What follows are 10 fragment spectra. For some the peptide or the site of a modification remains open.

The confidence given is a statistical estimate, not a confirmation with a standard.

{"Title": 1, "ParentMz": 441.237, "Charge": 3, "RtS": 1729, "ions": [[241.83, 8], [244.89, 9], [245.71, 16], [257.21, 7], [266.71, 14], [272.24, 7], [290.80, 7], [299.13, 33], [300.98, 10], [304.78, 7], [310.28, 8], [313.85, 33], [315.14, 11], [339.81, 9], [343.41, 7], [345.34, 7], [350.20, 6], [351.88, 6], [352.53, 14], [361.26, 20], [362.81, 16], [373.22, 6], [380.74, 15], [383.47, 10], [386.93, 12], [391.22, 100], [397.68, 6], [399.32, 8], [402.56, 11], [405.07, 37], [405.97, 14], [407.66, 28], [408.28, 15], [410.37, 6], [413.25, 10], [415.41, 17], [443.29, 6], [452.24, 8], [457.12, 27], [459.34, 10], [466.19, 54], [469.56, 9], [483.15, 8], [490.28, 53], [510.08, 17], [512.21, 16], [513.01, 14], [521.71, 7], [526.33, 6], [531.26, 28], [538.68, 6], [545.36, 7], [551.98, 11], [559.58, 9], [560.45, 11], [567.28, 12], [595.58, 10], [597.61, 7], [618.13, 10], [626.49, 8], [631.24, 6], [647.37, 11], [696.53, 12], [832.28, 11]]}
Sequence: [+57.0215]-KFIGGSGQVSER (50%); else K[+57.0215]FIGGSGQVSER (5%); else anything else (45%)
Localization is not certain.
Fragment ions under the best match: y3 (391.22); y4 (490.28); y5 (618.13); y8^2+ (410.37); b6 (647.37); b9^2+ (466.19); b10^2+ (510.08); b2-H2O or b6-H2O^2+ (315.14)

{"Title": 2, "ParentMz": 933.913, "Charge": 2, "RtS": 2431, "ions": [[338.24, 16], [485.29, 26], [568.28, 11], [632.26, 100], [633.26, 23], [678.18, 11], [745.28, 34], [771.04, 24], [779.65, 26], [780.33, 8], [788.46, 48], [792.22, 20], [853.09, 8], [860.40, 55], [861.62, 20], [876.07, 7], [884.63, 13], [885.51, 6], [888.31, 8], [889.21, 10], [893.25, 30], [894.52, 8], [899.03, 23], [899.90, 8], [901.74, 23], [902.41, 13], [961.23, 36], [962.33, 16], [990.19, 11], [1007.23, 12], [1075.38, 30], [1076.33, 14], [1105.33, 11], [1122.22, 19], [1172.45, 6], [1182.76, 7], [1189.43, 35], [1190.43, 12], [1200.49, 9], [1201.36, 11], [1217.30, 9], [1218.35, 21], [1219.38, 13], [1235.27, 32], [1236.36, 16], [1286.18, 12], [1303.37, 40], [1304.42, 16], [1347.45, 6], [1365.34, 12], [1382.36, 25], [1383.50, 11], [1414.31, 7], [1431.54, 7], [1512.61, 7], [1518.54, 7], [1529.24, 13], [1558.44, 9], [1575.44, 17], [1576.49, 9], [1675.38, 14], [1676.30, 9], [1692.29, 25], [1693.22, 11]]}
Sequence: [+57.0215]-SFGSQNNNTDIM[+15.9949]FYR (70%); else anything else (30%)
Fragment ions: y2 (338.24); y3 (485.29); y4 (632.26); y5 (745.28); y6 (860.40); y7 (961.23); y8 (1075.38); y9 (1189.43); y10 (1303.37); y11 (1431.54); y12 (1518.54); y13 (1575.44); y13^2+ (788.46); b6 (678.18); b7 (792.22); b9 (1007.23); b10 (1122.22); b11 (1235.27); b12 (1382.36); y9-NH3 (1172.45); y11-NH3 (1414.31); y13-NH3 (1558.44); b8-H2O (888.31); b8-NH3 (889.21); b9-NH3 (990.19); b10-NH3 (1105.33); b11-H2O (1217.30); b11-NH3 (1218.35); b12-NH3 (1365.34); b13-NH3 (1512.61); b14-NH3 (1675.38); y4 13C (633.26); y7 13C (962.33); y8 13C (1076.33); y9 13C (1190.43); b11-NH3 13C (1219.38); b11 13C (1236.36); y10 13C (1304.42); b12 13C (1383.50); y13 13C (1576.49); b14-NH3 13C (1676.30)

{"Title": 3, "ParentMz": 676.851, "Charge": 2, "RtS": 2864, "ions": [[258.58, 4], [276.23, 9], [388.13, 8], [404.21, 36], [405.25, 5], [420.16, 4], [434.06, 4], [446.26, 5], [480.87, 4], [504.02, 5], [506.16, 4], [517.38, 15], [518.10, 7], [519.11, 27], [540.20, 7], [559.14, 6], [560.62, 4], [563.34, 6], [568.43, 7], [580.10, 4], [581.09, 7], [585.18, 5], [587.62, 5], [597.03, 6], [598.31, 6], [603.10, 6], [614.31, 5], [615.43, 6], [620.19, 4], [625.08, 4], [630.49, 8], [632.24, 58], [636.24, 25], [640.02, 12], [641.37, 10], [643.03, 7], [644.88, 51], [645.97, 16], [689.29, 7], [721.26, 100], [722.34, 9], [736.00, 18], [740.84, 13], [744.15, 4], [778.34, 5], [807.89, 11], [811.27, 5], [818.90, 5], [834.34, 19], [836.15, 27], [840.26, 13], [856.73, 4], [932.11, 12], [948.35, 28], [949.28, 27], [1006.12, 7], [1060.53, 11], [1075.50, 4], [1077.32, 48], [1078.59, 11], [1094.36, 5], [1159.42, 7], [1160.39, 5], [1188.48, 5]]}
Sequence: [+57.0215]-M[+15.9949]AENLGFLGSLK (65%); else anything else (35%)
Fragment ions: y4 (404.21); y5 (517.38); y7 (721.26); y8 (834.34); y9 (948.35); y10 (1077.32); b2 (276.23); b4 (519.11); b5 (632.24); b6 (689.29); b7 (836.15); y10-NH3 (1060.53); b11-H2O (1188.48); y4 13C (405.25); y7 13C (722.34)

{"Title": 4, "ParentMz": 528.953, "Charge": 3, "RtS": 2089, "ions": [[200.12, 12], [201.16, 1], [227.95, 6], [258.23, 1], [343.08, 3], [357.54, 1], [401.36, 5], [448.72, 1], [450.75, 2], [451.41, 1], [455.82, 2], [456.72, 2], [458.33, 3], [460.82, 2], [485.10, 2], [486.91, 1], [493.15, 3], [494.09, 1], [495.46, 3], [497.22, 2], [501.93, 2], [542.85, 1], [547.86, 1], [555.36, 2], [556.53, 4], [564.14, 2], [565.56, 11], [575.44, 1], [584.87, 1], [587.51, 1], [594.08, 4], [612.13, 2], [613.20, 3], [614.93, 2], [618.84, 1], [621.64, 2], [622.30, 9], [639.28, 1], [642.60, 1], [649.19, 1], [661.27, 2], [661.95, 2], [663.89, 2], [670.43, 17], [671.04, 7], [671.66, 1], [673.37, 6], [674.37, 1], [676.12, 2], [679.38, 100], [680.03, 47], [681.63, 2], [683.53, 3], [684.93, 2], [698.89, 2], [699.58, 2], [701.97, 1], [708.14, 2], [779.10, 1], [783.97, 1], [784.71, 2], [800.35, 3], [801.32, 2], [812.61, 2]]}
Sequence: [+57.0215]-GIDLTQVKGTGPEGR (60%); else anything else (40%)
Fragment ions: y4 (458.33); y7 (673.37); y8^2+ (401.36); y9^2+ (450.75); y11^2+ (565.56); y12^2+ (622.30); y13^2+ (679.38); b2 (227.95); y13-H2O^2+ (670.43); a2 (200.12); y7 13C (674.37)

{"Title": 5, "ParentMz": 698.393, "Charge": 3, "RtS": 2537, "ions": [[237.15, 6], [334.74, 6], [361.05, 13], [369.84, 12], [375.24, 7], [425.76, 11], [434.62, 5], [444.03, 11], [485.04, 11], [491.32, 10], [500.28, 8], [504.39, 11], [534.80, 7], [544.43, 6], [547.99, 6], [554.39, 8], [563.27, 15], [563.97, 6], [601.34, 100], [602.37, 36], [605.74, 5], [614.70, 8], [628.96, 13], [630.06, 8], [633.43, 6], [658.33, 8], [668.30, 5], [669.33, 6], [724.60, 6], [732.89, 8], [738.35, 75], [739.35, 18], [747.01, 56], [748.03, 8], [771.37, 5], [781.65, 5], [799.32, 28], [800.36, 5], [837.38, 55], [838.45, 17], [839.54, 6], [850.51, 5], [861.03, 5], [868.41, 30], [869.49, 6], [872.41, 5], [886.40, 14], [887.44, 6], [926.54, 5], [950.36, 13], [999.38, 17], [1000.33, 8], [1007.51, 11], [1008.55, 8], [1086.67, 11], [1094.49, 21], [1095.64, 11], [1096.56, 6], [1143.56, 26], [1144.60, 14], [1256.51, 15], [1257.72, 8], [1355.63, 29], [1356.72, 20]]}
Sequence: [+57.0215]-RTGIGSGLSLSGIVHPELSR (60%); else anything else (40%)
Fragment ions: y3 (375.24); y5 (601.34); y6 (738.35); y6^2+ (369.84); y7 (837.38); y8 (950.36); y9 (1007.51); y10 (1094.49); y10^2+ (547.99); y14^2+ (732.89); b4 (485.04); b8 (799.32); b9 (886.40); b9^2+ (444.03); b10 (999.38); b10^2+ (500.28); b11 (1086.67); b12 (1143.56); b13 (1256.51); b13^2+ (628.96); b14 (1355.63); b15^2+ (747.01); b7-H2O (668.30); b9-H2O (868.41); b10-H2O^2+ (491.32); b11-H2O^2+ (534.80); b12-H2O^2+ (563.27); a7 (658.33); a8 (771.37); y9^2+ or y4 (504.39); y5 13C (602.37); y6 13C (739.35); b8 13C (800.36); y7 13C (838.45); b9-H2O 13C (869.49); b9 13C (887.44); b10 13C (1000.33); y9 13C (1008.55); y10 13C (1095.64); b12 13C (1144.60); b14 13C (1356.72)

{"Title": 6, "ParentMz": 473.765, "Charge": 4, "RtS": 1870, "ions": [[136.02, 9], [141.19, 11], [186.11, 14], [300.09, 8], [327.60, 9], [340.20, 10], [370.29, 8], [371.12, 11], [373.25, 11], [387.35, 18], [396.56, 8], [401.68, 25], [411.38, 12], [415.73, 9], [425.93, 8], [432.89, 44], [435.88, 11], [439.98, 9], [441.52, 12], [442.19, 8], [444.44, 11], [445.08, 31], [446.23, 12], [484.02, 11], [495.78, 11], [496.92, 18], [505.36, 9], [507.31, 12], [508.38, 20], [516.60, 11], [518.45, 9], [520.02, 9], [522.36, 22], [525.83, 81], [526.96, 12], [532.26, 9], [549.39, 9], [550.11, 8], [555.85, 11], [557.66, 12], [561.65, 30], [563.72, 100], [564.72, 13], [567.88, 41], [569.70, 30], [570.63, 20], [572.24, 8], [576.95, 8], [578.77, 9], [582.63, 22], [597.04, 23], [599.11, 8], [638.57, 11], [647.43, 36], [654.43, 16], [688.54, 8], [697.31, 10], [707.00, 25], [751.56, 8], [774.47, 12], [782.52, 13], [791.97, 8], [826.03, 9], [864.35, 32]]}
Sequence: [+57.0215]-KIYHTSIKPLEQSYK (40%); else KIYH[+57.0215]TSIKPLEQSYK (25%); else K[+57.0215]IYHTSIKPLEQSYK (10%); else anything else (25%)
Localization is not certain.
Fragment ions under the best match: y5 (654.43); y7 (864.35); y7^2+ (432.89); y8^2+ (496.92); y10^2+ (597.04); y11^2+ (647.43); y14^3+ (569.70); b1 (186.11); b4 (599.11); b4^2+ (300.09); b9^2+ (563.72); b13^2+ (791.97); Y immonium (136.02)

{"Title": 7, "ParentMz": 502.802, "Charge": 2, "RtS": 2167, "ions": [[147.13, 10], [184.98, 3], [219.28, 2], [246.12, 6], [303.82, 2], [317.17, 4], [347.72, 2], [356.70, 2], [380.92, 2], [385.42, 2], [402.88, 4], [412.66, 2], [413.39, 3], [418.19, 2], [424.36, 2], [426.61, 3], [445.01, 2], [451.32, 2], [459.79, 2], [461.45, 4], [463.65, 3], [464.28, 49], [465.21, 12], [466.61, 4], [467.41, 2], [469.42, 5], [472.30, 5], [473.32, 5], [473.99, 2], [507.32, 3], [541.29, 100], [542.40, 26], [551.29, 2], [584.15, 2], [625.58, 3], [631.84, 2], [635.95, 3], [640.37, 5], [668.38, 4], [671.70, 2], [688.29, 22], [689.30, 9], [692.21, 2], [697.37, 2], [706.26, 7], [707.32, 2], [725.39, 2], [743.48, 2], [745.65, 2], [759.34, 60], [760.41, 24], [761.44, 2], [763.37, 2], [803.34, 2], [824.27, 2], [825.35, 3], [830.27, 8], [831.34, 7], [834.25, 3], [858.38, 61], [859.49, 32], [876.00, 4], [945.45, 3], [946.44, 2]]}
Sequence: [+57.0215]-RVIDFAVK (65%); else anything else (35%)
Fragment ions: y1 (147.13); y2 (246.12); y3 (317.17); y4 (464.28); b4 (541.29); b5 (688.29); b6 (759.34); b7 (858.38); y4 13C (465.21); b4 13C (542.40); b5 13C (689.30); b6 13C (760.41); b7 13C (859.49)

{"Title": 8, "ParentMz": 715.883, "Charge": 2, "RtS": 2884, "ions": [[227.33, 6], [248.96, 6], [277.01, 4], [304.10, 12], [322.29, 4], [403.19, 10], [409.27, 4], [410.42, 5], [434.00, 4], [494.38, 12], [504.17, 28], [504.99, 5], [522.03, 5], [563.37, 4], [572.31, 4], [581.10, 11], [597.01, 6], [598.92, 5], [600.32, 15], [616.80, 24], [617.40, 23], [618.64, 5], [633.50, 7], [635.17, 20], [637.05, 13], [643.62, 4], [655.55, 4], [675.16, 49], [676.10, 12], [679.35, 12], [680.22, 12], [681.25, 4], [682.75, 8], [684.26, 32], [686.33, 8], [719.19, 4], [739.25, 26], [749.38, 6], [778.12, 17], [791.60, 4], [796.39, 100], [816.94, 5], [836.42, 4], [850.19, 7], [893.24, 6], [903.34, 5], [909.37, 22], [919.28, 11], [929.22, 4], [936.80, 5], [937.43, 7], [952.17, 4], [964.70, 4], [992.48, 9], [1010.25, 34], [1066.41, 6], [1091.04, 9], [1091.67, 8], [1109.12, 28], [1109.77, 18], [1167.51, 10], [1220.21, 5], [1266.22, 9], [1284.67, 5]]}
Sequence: [+57.0215]-YTVTLGGTSFTVK (65%); else anything else (35%)
Fragment ions: y5 (581.10); y7 (739.25); y8 (796.39); y9 (909.37); y10 (1010.25); b4 (522.03); b5 (635.17); b7 (749.38); b8 (850.19); b9 (937.43); b12 (1284.67); y10-H2O (992.48); b2-H2O (304.10); b3-H2O (403.19); b4-H2O (504.17); b5-H2O (617.40); b9-H2O (919.28); b10-H2O (1066.41); b11-H2O (1167.51); y4 or a4 (494.38); b4-H2O 13C (504.99)

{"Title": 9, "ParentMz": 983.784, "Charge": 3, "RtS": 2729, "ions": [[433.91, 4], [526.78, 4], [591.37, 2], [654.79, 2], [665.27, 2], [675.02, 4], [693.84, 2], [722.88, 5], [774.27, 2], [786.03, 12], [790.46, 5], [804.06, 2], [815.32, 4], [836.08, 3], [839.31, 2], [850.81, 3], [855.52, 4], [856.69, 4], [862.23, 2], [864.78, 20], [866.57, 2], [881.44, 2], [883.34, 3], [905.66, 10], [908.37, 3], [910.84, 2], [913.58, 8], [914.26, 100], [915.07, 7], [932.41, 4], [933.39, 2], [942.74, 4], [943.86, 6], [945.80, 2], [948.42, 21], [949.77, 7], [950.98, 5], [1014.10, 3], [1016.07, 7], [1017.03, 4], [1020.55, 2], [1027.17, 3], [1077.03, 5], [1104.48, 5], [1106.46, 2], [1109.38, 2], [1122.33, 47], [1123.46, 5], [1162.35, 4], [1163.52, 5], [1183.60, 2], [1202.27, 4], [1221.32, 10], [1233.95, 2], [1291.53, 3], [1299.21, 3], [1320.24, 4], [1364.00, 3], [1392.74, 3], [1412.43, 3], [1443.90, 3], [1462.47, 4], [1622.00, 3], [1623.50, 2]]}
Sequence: [+57.0215]-TC[+57.0215]DIKDPSQNINWVVPEGGGGPAYNGM[+15.9949] (65%); else anything else (35%)
Fragment ions: y12 (1122.33); y13 (1221.32); b3 (433.91); b13^2+ (815.32); b14^2+ (864.78); b15^2+ (914.26); b25^2+ (1364.00); b26^2+ (1392.74); b15-H2O^2+ or b15-NH3^2+ (905.66); y12 13C (1123.46)

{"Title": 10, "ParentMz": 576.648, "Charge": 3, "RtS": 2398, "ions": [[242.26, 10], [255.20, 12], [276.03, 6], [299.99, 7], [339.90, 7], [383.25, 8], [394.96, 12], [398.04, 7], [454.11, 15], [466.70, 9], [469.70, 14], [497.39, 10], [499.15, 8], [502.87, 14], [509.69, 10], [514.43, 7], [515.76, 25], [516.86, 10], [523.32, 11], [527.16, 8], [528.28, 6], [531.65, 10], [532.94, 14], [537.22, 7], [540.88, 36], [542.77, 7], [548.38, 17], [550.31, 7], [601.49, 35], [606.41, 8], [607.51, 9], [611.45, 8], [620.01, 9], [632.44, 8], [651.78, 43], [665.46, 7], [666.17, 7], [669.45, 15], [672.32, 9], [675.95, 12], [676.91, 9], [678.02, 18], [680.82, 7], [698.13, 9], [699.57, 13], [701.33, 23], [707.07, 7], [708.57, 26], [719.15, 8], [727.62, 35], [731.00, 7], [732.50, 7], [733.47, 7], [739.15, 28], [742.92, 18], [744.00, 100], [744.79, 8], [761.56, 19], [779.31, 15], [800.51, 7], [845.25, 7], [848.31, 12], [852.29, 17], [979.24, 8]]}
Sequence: [+57.0215]-LAALTAGGRVEWAEAR (75%); else anything else (25%)
Fragment ions: y5 (632.44); y6 (761.56); y9^2+ (537.22); y11^2+ (601.49); y12^2+ (651.78); y13^2+ (708.57); y14^2+ (744.00); y15^2+ (779.31); b2 (242.26); b5 (527.16)

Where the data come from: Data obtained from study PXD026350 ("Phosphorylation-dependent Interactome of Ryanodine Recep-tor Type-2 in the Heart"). Material from Mus musculus was analysed. Conditions of this sample: material: heart ventricle lysate. The sample was digested using trypsin. Recorded with CID fragmentation (instrument: LTQ Orbitrap Discovery). The fragment scans are low resolution (about ±0.5 m/z).